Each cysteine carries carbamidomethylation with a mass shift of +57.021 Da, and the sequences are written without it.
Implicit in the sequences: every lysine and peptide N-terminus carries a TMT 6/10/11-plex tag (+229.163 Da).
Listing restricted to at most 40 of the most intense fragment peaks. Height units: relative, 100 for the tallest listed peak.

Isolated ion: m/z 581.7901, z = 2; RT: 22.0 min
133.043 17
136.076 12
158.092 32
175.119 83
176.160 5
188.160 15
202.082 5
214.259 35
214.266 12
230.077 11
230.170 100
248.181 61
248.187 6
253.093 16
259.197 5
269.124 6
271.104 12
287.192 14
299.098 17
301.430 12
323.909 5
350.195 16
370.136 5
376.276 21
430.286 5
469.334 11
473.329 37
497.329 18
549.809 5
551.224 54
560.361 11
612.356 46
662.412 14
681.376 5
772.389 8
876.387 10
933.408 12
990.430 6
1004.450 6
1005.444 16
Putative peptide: GPLDCSER
Confidence in the match: 0.99
PTMs: only the fixed ones | Molecular formula: C44[13C]4H80N13[15N]O17S | Calculated mass: 1161.5651 Da | Matched intensity: 50% | Backbone bonds with an ion: 5 of 7 | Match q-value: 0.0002 | Organism: Mus musculus | Precursor neutral mass: 1161.566 Da | Residues whose order the peaks leave open: P2-L3, S6-E7
Peak labels: 133.043 = imm. C(cam), 158.092 = y1-NH3, 175.119 = y1, 230.170 = intact tag, 259.197 = a1, 287.192 = b1, 469.334 = a3, 497.329 = b3, 551.224 = y4, 612.356 = b4, 772.389 = b5, 876.387 = y7

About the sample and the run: Species sampled: Mus musculus. Sample conditions: run type: fraction series; material: hippocampus; time: 12 months of age; extract: RIPA-insoluble fraction (8 M urea, 2% SDS); tmt mix: wild type and N40K transgenic; fraction: 28. The digestion used trypsin. The mass spectrometer used was Q Exactive HF, with HCD as the fragmentation method.